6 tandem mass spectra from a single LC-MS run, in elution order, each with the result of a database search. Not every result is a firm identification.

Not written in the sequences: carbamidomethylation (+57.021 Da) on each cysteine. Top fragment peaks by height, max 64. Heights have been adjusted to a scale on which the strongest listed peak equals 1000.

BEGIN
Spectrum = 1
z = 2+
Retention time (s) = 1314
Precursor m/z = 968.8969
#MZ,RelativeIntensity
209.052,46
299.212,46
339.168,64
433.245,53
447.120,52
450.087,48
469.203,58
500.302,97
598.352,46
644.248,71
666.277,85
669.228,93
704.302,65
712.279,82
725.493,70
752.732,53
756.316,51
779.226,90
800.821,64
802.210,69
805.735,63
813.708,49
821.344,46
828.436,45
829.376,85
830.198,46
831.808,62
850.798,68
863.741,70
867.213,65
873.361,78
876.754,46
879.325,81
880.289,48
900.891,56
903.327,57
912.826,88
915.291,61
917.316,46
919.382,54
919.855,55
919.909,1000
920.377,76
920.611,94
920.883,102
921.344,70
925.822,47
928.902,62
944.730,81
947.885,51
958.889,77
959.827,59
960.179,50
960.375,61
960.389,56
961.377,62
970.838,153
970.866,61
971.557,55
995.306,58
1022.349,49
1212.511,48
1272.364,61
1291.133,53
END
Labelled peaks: {"y7": 828.44, "b8": 1022.35, "b6-98": 666.28, "precursor-98^2": 919.91, "precursor-17^2": 960.39}
Likeliest peptide: (pyro)-QAREES(ph)EESEAEPVQR
Reliability: tentative, 45%
Alternatives: (pyro)-QAREESEES(ph)EAEPVQR - speculative, 15%
The fragments leave the site open.

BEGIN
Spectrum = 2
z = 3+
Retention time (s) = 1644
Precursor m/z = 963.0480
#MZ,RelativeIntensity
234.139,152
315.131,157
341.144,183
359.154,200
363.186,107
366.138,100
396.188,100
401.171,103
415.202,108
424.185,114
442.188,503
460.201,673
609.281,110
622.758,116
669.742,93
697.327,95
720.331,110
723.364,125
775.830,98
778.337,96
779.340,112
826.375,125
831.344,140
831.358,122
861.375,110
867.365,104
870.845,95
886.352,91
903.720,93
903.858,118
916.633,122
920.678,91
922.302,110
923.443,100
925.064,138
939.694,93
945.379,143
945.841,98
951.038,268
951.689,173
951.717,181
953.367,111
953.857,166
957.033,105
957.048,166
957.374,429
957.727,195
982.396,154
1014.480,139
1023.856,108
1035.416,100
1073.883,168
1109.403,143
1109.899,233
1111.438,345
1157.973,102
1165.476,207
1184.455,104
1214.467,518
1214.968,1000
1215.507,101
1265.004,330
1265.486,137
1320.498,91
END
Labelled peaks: {"y3": 363.19, "y5": 609.28, "y7": 867.37, "y8": 982.40, "y9": 1111.44, "y17^2": 1073.88, "y18^2": 1109.40, "y20^2": 1214.47, "y22^3": 886.35, "b3": 359.15, "b4": 460.20, "b16^2": 953.37, "y11-17^2": 669.74, "y20-98^2": 1165.48, "y22-17^2": 1320.50, "b3-18": 341.14, "b4-18": 442.19, "b7-18": 723.36, "precursor-18^3": 957.05, "precursor-17^3": 957.37, "y18^2+i": 1109.90, "y20^2+i": 1214.97}
Likeliest peptide: ETQTPLATHQS(ph)EEDEEDEEM(ox)VESK
Reliability: fair, 70%
Alternatives: ETQTPLAT(ph)HQSEEDEEDEEM(ox)VESK - speculative, 20%
The fragments leave the site open.
Organism: Homo sapiens

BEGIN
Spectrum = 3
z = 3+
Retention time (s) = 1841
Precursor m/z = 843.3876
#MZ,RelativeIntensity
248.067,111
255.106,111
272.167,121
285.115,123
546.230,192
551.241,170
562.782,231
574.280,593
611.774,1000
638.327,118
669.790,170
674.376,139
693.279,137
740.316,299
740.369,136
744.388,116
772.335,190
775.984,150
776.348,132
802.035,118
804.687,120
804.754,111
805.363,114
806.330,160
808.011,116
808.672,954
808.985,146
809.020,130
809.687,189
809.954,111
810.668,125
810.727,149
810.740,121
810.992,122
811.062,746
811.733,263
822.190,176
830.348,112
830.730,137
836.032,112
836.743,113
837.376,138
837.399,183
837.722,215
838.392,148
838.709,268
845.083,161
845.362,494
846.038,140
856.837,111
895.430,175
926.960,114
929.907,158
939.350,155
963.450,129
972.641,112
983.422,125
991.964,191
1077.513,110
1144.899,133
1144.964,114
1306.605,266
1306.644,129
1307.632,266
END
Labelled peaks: {"y5": 574.28, "y10^2": 611.77, "y16^2": 963.45, "y17^2": 991.96, "b6": 546.23, "b8": 740.32, "b9": 837.38, "b13": 1306.61, "y10-98^2": 562.78, "precursor-98^3": 810.73, "precursor-18^3": 837.40, "precursor-17^3": 837.72}
Likeliest peptide: AGCSGLGHPIQLDPNQKT(ph)PENSK
Reliability: good, 90%
Theoretical neutral mass: 2527.1527 Da
Bonds covered: 6 of 22
Organism: Homo sapiens

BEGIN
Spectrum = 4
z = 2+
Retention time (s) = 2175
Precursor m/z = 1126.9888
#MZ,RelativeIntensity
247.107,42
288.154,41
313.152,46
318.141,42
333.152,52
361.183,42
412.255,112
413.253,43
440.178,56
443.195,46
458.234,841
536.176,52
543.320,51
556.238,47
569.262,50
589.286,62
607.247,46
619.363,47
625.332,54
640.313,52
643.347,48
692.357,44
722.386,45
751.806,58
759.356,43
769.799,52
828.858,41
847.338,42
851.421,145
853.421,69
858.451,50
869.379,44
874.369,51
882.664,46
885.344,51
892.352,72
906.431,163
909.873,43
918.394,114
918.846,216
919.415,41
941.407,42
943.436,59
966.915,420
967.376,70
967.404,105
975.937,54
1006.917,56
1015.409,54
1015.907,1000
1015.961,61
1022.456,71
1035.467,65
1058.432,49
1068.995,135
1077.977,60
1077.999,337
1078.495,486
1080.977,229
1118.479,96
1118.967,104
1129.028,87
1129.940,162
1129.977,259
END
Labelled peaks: {"y3": 361.18, "y4": 458.23, "y8": 906.43, "b4": 412.26, "y5-17": 556.24, "b9-98": 851.42, "b19-17^2": 966.92, "precursor-98^2": 1078.00, "precursor-17^2": 1118.48, "precursor-98^2+i": 1078.50}
Likeliest peptide: KPSVPDSAS(ph)PADDSFVDPGER
Reliability: fair, 70%
Alternatives: KPSVPDS(ph)ASPADDSFVDPGER - speculative, 15%
The fragments leave the site open.
Organism: Homo sapiens

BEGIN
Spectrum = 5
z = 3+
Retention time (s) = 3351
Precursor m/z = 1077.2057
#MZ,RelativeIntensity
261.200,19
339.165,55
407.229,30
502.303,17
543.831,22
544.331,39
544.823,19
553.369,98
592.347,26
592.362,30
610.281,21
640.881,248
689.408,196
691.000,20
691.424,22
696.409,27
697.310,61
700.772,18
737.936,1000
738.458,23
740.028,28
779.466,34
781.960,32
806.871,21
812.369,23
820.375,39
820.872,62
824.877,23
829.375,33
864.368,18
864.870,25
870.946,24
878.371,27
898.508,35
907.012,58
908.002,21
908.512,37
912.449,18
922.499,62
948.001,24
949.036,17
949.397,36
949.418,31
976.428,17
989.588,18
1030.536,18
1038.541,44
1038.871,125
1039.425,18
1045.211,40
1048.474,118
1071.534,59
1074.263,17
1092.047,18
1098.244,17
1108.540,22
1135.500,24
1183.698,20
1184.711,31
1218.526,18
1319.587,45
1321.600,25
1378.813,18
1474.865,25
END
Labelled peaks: {"y5": 553.37, "y7": 779.47, "y9": 989.59, "y10^2": 543.83, "y11": 1183.70, "y11^2": 592.36, "y12^2": 640.88, "y13^2": 689.41, "y14": 1474.87, "y14^2": 737.94, "y18^2": 907.01, "b8": 878.37, "b9": 949.42, "b10": 1048.47, "b11": 1135.50, "y18-17^2": 898.51, "b12-18": 1218.53, "b13-98": 1319.59, "precursor-17^3": 1071.53, "int. PPGS": 339.17, "int. PPPPL": 502.30}
Likeliest peptide: YPLCSADAAVSTT(ph)PPGSPPPPPPLPEPPVLK
Reliability: tentative, 60%
Alternatives: YPLCSADAAVST(ph)TPPGSPPPPPPLPEPPVLK - speculative, 15%; YPLCSADAAVS(ph)TTPPGSPPPPPPLPEPPVLK - speculative, 10%
The fragments leave the site open.
Organism: Homo sapiens

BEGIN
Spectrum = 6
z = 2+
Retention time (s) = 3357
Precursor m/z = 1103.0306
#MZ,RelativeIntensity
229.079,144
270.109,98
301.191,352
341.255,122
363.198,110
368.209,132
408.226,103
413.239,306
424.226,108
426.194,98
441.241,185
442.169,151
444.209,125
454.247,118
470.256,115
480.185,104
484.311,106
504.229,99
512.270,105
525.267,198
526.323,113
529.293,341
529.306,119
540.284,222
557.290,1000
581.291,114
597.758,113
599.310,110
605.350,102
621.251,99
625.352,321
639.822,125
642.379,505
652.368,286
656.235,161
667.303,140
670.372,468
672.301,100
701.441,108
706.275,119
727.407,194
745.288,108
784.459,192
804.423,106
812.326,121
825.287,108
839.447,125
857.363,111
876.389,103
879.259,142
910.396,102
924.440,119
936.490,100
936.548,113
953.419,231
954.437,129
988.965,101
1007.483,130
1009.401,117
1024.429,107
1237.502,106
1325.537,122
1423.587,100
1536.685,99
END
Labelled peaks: {"y3": 301.19, "y9": 953.42, "y12": 1325.54, "b5": 444.21, "b6": 557.29, "b7": 670.37, "b5-18": 426.19, "b7-18": 652.37, "a6": 529.29, "a7": 642.38, "int. LGEL": 413.24}
Likeliest peptide: SGLGELILPENEPGSS(ph)IMPGK
Reliability: tentative, 55%
Alternatives: SGLGELILPENEPGS(ph)SIMPGK - speculative, 35%
The fragments leave the site open.
Organism: Homo sapiens

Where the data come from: Source organism: Homo sapiens. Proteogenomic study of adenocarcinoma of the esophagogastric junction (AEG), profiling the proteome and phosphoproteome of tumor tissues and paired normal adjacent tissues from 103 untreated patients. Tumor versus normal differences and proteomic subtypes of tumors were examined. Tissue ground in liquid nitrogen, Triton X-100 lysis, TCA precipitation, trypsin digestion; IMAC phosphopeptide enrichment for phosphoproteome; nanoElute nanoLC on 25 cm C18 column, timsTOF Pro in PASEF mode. Proteolytic enzyme: trypsin.